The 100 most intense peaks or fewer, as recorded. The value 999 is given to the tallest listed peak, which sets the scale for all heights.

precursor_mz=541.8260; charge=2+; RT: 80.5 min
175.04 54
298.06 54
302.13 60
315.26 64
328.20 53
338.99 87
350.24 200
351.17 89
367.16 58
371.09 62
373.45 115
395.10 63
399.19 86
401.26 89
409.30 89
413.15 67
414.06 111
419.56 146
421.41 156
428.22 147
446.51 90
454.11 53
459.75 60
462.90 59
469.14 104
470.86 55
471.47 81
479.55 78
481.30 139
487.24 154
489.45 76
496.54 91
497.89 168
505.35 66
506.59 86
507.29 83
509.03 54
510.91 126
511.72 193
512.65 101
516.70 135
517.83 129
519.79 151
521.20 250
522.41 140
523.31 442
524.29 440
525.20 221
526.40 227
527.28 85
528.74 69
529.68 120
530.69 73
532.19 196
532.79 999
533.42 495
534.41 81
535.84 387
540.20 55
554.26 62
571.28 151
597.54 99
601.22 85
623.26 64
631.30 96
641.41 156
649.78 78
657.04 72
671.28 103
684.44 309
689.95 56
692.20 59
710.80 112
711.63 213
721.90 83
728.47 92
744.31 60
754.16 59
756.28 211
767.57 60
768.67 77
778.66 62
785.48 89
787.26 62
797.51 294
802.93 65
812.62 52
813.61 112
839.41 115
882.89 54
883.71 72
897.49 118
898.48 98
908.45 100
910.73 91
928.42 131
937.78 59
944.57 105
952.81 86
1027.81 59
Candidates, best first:
1. ATLLLESGIR(+10.01), probability 0.99
Chemical formula: C41[13C]6H85N9[15N]4O15
Calculated mass: 1081.6371 Da
Share of listed intensity explained: 21%
Bonds covered: 8 of 9
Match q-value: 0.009
Protein's organism: Mus musculus
Precursor neutral mass: 1081.637 Da
Order taken from the database: I9-R10
Assigned peaks:
* 298.06 = y2
* 399.19 = b4
* 506.59 = y9++
* 532.79 = precursor-H2O++
* 554.26 = y5-NH3
* 571.28 = y5
* 623.26 = b6-H2O
* 641.41 = b6
* 684.44 = y6
* 728.47 = b7
* 767.57 = b8-H2O
* 785.48 = b8
* 797.51 = y7
* 910.73 = y8

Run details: The sample under study is from Mus musculus. Sample details: strain: MIN6; material: cell lysate; treatment: RNA pull-down; bait: Pax6os1 (heavy) mixed with Slc16a1 3' UTR control (light). Proteolytic enzyme: trypsin. Instrument: Orbitrap Fusion; fragmentation: CID. Fragment m/z values are accurate only to about 0.5.